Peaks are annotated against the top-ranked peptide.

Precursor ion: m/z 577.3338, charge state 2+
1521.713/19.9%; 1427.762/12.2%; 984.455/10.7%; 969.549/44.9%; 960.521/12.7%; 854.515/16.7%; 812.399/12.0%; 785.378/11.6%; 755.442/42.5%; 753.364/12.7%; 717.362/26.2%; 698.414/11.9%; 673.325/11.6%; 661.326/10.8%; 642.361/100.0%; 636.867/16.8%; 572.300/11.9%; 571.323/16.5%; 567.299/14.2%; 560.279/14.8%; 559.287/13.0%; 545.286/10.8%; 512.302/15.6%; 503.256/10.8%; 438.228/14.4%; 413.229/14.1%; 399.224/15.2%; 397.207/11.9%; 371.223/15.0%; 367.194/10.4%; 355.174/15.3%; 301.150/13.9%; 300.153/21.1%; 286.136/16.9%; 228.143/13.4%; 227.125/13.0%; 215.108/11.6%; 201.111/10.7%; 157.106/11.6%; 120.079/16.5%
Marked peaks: 642.361 y5; 755.442 y6 +L; 854.515 y7 +V; 969.549 y8 +D; 300.153 b3 +LAD; 399.224 b4 +V; 512.302 b5 +L
Plausible peptides:
#1 LADVLPEQLR: 0.90
Formula: C51H88N14O16 | Monoisotopic mass: 1152.6503 Da | Precursor mass error: +2.4 ppm | Explained intensity: 36% | Cleavages seen: 4 of 9 | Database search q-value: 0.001 | Precursor neutral mass: 1152.653 Da

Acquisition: The protease used was trypsin. Spectra from TripleTOF 5600.